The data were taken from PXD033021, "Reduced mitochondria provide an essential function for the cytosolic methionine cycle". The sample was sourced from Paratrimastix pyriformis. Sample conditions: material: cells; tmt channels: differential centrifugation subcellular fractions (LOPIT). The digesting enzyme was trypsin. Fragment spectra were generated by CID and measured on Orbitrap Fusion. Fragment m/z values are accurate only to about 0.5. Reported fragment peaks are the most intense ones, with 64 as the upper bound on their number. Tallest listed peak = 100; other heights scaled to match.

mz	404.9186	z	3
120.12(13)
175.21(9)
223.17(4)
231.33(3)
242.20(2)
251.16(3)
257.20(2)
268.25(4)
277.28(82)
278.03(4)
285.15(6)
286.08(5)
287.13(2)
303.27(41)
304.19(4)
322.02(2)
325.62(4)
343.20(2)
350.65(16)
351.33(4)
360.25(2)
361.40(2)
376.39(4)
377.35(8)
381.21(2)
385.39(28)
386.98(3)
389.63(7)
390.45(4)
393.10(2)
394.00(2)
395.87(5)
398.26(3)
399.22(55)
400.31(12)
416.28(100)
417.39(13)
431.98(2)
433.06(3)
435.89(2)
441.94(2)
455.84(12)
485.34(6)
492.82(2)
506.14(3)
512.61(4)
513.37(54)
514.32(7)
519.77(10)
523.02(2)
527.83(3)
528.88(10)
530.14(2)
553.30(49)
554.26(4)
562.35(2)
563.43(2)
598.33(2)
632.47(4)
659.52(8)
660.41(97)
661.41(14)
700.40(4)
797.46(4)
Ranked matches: {"[TMT6plex]-LGLFHIQR": "very strong, 99%"}
Mods: a TMT 6/10/11-plex tag on the N-terminus; Error: -0.2 ppm; Matched intensity: 70%; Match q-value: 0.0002; Organism: Paratrimastix pyriformis
Peaks accounted for:
120.12 → Imm-F
175.21 → y1+
277.28 → y4++
285.15 → y2-H2O+
303.27 → y2+
350.65 → y5++
416.28 → y3+
417.39 → y3+ isotope
435.89 → y7++
455.84 → b6++
485.34 → a3+
513.37 → b3+
514.32 → b3+ isotope
519.77 → b7++
553.30 → y4+
554.26 → y4+ isotope
660.41 → b4+
661.41 → b4+ isotope
700.40 → y5+
797.46 → b5+